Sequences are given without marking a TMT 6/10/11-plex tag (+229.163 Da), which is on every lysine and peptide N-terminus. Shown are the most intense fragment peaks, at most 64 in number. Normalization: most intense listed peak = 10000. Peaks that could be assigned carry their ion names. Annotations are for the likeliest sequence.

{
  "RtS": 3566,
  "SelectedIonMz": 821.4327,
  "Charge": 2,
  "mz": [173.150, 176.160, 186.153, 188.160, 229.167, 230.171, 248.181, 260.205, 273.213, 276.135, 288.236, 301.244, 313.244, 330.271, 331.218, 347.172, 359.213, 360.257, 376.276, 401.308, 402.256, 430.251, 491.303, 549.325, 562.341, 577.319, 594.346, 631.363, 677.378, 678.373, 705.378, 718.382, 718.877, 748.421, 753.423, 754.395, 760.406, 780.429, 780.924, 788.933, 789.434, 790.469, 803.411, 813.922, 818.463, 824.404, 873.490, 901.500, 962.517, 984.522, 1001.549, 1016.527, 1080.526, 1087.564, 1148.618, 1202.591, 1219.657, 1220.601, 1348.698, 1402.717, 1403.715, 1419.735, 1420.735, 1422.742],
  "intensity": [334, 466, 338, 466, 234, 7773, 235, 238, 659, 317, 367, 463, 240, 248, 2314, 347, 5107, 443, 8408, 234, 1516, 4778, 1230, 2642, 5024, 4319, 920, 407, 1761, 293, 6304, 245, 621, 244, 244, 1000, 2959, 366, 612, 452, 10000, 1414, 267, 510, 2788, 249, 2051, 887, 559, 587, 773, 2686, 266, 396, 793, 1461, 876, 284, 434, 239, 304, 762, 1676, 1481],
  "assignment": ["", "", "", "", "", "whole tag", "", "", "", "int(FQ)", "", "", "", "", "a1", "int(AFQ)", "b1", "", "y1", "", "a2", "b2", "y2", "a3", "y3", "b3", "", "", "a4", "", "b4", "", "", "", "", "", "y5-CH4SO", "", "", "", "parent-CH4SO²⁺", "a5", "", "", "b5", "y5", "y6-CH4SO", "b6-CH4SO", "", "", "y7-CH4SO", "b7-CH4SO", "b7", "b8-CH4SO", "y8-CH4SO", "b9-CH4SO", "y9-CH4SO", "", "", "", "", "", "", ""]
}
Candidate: EAFQLM(ox)DADK
Posterior probability: 99%
Mods: oxidation on M6
Molecular formula: C66[13C]8H118N14[15N]2O23S
Explained intensity: 82%
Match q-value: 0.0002
Neutral mass: 1640.851 Da
Residues whose order the peaks leave open: M6-D7

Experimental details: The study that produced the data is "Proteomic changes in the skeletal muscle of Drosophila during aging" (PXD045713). The specimen is from Drosophila melanogaster. Sample details: run type: fraction series; strain: w1118; material: thorax (skeletal muscle), male; mixed conditions: age 1 week and 8 weeks; fraction: 15. The digesting enzyme was trypsin. Mass spectrometer: Orbitrap Fusion. Fragmentation method: HCD.